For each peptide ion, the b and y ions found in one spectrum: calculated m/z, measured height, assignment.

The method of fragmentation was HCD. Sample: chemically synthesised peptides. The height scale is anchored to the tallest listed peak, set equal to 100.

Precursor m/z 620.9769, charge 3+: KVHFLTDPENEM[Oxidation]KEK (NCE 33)
510.737 (100%) "y8(2+)"
841.457 (44%) "b7"
794.371 (27%) "y6"
421.232 (25%) "b7(2+)"
1020.467 (21%) "y8"
365.230 (17%) "b3"
147.113 (15%) "y1"
512.298 (12%) "b4"
923.414 (11%) "y7"
625.382 (10%) "b5"
817.380 (9%) "y13(2+)"
551.286 (9%) "y4"
469.758 (8%) "b8(2+)"
680.328 (8%) "y5"
397.689 (8%) "y6(2+)"
726.430 (7%) "b6"
276.155 (6%) "y2"
404.250 (6%) "y3"
748.851 (5%) "y12(2+)"
228.171 (5%) "b2"
363.719 (5%) "b6(2+)"
534.280 (4%) "b9(2+)"
675.316 (4%) "y11(2+)"
618.774 (4%) "y10(2+)"
313.195 (4%) "b5(2+)"
1236.541 (4%) "y10"
1067.552 (4%) "b9"
568.250 (3%) "y9(2+)"
1135.494 (3%) "y9"
462.211 (2%) "y7(2+)"
1349.625 (2%) "y11"
591.301 (2%) "b10(2+)"
866.914 (2%) "y14(2+)"
655.822 (2%) "b11(2+)"

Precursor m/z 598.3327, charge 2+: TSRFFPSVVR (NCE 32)
175.119 (100%) "y1"
557.341 (57%) "y5"
851.477 (50%) "y7"
704.409 (35%) "y6"
922.478 (34%) "b8"
1021.547 (30%) "b9"
345.188 (18%) "b3"
823.410 (15%) "b7"
639.325 (15%) "b5"
504.293 (10%) "y8(2+)"
547.809 (9%) "y9(2+)"
189.087 (9%) "b2"
412.208 (5%) "b7(2+)"
460.288 (5%) "y4"
492.257 (4%) "b4"
274.187 (4%) "y2"
461.743 (3%) "b8(2+)"
368.692 (2%) "b6(2+)"
279.174 (2%) "y5(2+)"
373.256 (2%) "y3"

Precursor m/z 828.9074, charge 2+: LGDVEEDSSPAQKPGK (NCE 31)
301.187 (100%) "y3"
286.140 (63%) "b3"
725.430 (48%) "y7"
1272.607 (47%) "y12"
1014.521 (40%) "y10"
899.495 (32%) "y9"
429.282 (27%) "y4"
1143.564 (24%) "y11"
812.462 (18%) "y8"
772.365 (18%) "y15(2+)"
514.251 (14%) "b5"
758.320 (13%) "b7"
755.855 (11%) "b15(2+)"
636.807 (10%) "y12(2+)"
686.341 (9%) "y13(2+)"
147.113 (9%) "y1"
932.384 (9%) "b9"
385.208 (8%) "b4"
557.341 (8%) "y5"
743.855 (8%) "y14(2+)"
643.293 (7%) "b6"

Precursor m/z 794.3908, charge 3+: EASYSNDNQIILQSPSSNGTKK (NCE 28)
965.995 (100%) "y18(2+)"
905.469 (61%) "y9"
922.479 (42%) "y17(2+)"
818.437 (38%) "y8"
1146.611 (38%) "y11"
1091.043 (32%) "y20(2+)"
1047.527 (30%) "y19(2+)"
865.458 (28%) "y16(2+)"
201.087 (26%) "b2"
573.809 (21%) "y11(2+)"
1033.527 (20%) "y10"
1259.695 (19%) "y12"
630.351 (17%) "y12(2+)"
453.238 (16%) "y9(2+)"
147.113 (14%) "y1"

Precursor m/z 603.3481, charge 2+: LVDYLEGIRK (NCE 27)
993.536 (100%) "y8"
213.160 (48%) "b2"
497.272 (42%) "y8(2+)"
328.187 (34%) "b3"
878.509 (30%) "y7"
602.362 (28%) "y5"
715.446 (28%) "y6"
147.113 (24%) "y1"
473.319 (23%) "y4"
546.806 (19%) "y9(2+)"
439.758 (13%) "y7(2+)"
491.250 (8%) "b4"
1059.583 (8%) "b9"
303.214 (7%) "y2"

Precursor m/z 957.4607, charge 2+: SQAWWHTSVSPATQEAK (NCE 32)
287.135 (100%) "b3"
1255.628 (100%) "y12"
1118.569 (78%) "y11"
216.098 (77%) "b2"
744.389 (71%) "y7"
1017.521 (67%) "y10"
831.421 (43%) "y8"
218.150 (40%) "y2"
473.214 (39%) "b4"
1441.707 (22%) "y13"
796.353 (21%) "b6"
147.113 (20%) "y1"
897.400 (18%) "b7"
576.299 (16%) "y5"
475.251 (15%) "y4"
659.294 (12%) "b5"

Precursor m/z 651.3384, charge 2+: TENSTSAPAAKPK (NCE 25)
611.388 (100%) "y6"
536.293 (91%) "y11(2+)"
244.166 (90%) "y2"
769.457 (49%) "y8"
682.425 (45%) "y7"
870.504 (44%) "y9"
231.098 (36%) "b2"
957.536 (35%) "y10"
345.140 (32%) "b3"
372.261 (30%) "y3"
691.289 (30%) "b7"
1071.579 (30%) "y11"
1058.511 (29%) "b11"

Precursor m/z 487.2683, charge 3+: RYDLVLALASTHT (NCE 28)
647.351 (100%) "b5"
516.241 (71%) "y5"
831.472 (60%) "b7"
760.435 (53%) "b6"
629.325 (43%) "y6"
548.283 (39%) "b4"
700.362 (33%) "y7"
445.204 (32%) "y4"
416.240 (17%) "b7(2+)"
380.721 (17%) "b6(2+)"
257.124 (17%) "y2"
813.446 (12%) "y8"
315.166 (10%) "y6(2+)"
435.199 (7%) "b3"
358.172 (7%) "y3"
324.179 (5%) "b5(2+)"
944.556 (5%) "b8"
472.782 (4%) "b8(2+)"
407.227 (3%) "y8(2+)"
120.066 (2%) "y1"
350.685 (2%) "y7(2+)"
508.300 (1%) "b9(2+)"
258.624 (1%) "y5(2+)"
670.870 (1%) "b12(2+)"
274.645 (1%) "b4(2+)"

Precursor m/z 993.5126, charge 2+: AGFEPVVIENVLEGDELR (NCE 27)
1286.659 (100%) "y11"
791.428 (98%) "y14(2+)"
1173.575 (67%) "y10"
1581.848 (66%) "y14"
1385.727 (65%) "y12"
831.421 (38%) "y7"
589.294 (34%) "y5"
276.134 (31%) "b3"
405.177 (31%) "b4"
1044.532 (30%) "y9"
813.451 (27%) "b8"
700.366 (24%) "b7"
601.298 (22%) "b6"
718.337 (21%) "y6"